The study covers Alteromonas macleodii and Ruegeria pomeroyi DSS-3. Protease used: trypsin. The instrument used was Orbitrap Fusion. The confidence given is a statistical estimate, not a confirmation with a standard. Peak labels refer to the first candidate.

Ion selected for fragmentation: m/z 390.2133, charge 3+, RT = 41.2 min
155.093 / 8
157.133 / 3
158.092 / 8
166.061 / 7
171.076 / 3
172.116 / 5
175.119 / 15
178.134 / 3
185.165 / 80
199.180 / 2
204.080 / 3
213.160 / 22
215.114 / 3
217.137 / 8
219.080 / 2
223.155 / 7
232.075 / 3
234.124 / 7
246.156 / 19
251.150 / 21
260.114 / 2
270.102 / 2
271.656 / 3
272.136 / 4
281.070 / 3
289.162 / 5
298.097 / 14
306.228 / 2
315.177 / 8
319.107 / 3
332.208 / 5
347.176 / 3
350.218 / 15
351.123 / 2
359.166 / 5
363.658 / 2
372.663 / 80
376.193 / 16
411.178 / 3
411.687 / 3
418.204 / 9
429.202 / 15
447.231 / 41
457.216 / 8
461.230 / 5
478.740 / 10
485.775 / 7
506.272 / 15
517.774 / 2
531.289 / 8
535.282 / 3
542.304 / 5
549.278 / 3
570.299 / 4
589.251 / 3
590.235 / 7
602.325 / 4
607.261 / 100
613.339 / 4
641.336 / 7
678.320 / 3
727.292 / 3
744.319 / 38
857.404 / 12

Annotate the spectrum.
175.12 y1; 289.16 y3; 376.19 y4; 447.23 y5; 607.26 y6; 744.32 y7; 372.66 y7^2; 857.40 y8; 429.20 y8^2; 478.74 y9^2; 535.28 y10^2; 213.16 b2; 158.09 y1-NH3; 215.11 y2-NH3; 272.14 y3-NH3; 359.17 y4-NH3; 589.25 y6-H2O; 590.24 y6-NH3; 727.29 y7-NH3; 363.66 y7-H2O^2; 185.17 a2; 204.08 internal C[+57.0215]A-CO; 223.16 internal LH-CO; 232.08 internal C[+57.0215]A; 251.15 internal LH; 270.10 internal HC[+57.0215]-CO; 298.10 internal HC[+57.0215]; 319.11 internal C[+57.0215]AS; 350.22 internal VLH; 411.18 internal LHC[+57.0215]

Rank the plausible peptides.
VIVLHC[+57.0215]ASGGR
Confidence: firm